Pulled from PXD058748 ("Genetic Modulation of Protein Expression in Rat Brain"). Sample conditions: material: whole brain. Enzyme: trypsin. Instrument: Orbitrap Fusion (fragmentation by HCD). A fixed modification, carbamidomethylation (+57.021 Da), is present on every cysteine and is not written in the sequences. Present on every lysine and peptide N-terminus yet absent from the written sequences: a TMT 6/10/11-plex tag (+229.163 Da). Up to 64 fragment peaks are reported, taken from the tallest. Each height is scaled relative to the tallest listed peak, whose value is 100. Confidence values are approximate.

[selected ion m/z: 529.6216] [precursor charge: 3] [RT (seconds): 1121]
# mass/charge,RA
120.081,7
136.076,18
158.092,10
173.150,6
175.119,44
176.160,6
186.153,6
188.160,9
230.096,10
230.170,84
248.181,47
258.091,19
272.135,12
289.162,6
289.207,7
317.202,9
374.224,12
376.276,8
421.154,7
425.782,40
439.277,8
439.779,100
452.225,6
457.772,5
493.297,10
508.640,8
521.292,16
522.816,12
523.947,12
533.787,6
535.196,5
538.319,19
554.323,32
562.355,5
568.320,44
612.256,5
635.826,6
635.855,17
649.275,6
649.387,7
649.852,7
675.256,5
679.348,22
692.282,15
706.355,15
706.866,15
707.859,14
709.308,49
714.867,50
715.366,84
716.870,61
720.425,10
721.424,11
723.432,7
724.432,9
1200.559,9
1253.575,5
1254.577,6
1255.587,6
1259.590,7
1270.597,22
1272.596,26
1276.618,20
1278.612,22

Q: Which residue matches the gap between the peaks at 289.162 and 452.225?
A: The distance between the peaks is 163.063, which fits the residue mass of tyrosine (Y), 163.063.

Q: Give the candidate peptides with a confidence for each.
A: SGFKPCYNR
Reliability: 0.99

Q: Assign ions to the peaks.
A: [(175.119, "y1 +R"), (289.162, "y2 +N"), (452.225, "y3 +Y"), (612.256, "y4 +C"), (709.308, "y5 +P"), (533.787, "y6(2+) +K"), (635.826, "y8(2+) +GF"), (317.202, "b1 +S"), (374.224, "b2 +G"), (521.292, "b3 +F"), (439.779, "b4(2+) +K"), (568.320, "b6(2+) +PC"), (649.852, "b7(2+) +Y"), (706.866, "b8(2+) +N"), (158.092, "y1-17"), (272.135, "y2-17"), (692.282, "y5-17"), (289.207, "a1"), (493.297, "a3"), (523.947, "p-17(3+)"), (421.154, "int(PCY)"), (535.196, "int(PCYN)"), (562.355, "int(GFK)"), (120.081, "imm F"), (136.076, "imm Y"), (230.170, "tag ion")]

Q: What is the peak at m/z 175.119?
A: The signal at m/z 175.119 is annotated y1: the last residue (R), charge 1+.

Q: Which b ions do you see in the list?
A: b1, b2, b3, b4, b6, b7 and b8.

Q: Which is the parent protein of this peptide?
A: LDL receptor related protein 1B (Lrp1b, F1M443), residues 2231 to 2239; it is shared, with other genes numbering 1.

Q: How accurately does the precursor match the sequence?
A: The theoretical value, m/z 529.6220, yields a relative error of -0.7 ppm.